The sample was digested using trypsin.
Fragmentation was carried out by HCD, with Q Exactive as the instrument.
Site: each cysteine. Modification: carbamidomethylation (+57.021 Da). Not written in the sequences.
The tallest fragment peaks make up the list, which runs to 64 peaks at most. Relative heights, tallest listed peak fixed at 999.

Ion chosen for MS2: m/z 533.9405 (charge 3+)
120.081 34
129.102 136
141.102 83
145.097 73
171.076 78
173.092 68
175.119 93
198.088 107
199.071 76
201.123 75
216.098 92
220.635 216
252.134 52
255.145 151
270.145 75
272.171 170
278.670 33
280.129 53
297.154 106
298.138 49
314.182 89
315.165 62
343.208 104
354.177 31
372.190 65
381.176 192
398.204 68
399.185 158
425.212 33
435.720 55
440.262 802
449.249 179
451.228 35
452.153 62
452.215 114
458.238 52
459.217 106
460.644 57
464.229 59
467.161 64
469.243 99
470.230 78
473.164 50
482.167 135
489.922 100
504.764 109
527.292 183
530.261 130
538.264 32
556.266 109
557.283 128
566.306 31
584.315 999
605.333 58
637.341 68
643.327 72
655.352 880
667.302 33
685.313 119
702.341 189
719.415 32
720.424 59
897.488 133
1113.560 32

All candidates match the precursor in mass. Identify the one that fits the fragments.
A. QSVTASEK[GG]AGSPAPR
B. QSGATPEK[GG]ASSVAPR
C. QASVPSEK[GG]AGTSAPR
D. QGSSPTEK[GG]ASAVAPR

A (QSVTASEK[GG]AGSPAPR).

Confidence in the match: confident, 99%
Peak labels: {"175.119": "y1 +R", "272.171": "y2 +P", "343.208": "y3 +A", "440.262": "y4 +P", "220.635": "y4^2", "527.292": "y5 +S", "584.315": "y6 +G", "655.352": "y7 +A", "897.488": "y8 +K[GG]", "449.249": "y8^2", "1113.560": "y10 +SE", "557.283": "y10^2", "643.327": "y12^2 +TA", "216.098": "b2 +QS", "315.165": "b3 +V", "255.145": "y2-NH3", "566.306": "y6-H2O", "637.341": "y7-H2O", "504.764": "y9-H2O^2", "198.088": "b2-H2O", "199.071": "b2-NH3", "297.154": "b3-H2O", "298.138": "b3-NH3", "398.204": "b4-H2O", "399.185": "b4-NH3", "469.243": "b5-H2O", "556.266": "b6-H2O", "685.313": "b7-H2O", "464.229": "b8-H2O^2", "145.097": "int. TA-CO", "173.092": "int. TA", "201.123": "int. VT", "314.182": "int. K[GG]A", "354.177": "int. EK[GG]-H2O", "372.190": "int. EK[GG]", "458.238": "int. K[GG]AGS", "459.217": "int. SEK[GG]"}